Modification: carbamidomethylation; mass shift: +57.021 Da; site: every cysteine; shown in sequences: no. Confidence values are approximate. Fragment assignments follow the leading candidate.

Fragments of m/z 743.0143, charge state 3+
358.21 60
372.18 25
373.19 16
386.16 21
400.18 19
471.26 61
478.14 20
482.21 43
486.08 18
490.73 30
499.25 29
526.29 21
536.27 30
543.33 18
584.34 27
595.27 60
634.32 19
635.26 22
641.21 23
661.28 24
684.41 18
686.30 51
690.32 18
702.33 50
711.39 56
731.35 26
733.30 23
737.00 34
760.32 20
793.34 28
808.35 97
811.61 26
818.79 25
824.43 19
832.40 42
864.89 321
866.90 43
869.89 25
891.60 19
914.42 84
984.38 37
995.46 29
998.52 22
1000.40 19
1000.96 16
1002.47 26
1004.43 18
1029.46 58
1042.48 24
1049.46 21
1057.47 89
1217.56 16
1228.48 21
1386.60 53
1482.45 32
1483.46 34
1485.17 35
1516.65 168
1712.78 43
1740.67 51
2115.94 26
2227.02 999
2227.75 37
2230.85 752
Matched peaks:
358.21 → y3
373.19 → y7 2+
386.16 → int. GDNV
400.18 → b4
471.26 → a5
499.25 → b5
526.29 → y5-NH3
711.39 → b7
737.00 → prec-H2O 3+
808.35 → y14 2+
824.43 → b8-H2O
864.89 → y15 2+
914.42 → y16 2+
995.46 → y9
1002.47 → b9
1057.47 → y19 2+
1516.65 → y13
2227.02 → prec
Shortlist:
- LGDNVLVMCETYSSDGKPNK (secure)
Modifications: only the fixed ones
Formula: C93H151N25O34S2
Monoisotopic mass: 2226.0297 Da
Precursor mass error: -3.9 ppm
Matched intensity: 51%
Protein: Glutamine synthetase (PDIGIT_LOCUS3313, A0A9W4XJ08)
Location: 89-108
Protein's organism: Periconia digitata
Order not shown by the fragments: G2-N4, M8-C9, E10-T11, Y12-S13, S14-K17, P18-K20

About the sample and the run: The sample was sourced from Periconia digitata. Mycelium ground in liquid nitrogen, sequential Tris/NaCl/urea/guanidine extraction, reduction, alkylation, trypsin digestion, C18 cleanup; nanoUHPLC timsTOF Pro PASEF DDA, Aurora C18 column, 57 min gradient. Conditions of this sample: strain: Y3 (CNCM I-4278); material: mycelium. Proteolytic enzyme: trypsin. Instrument used: timsTOF Pro.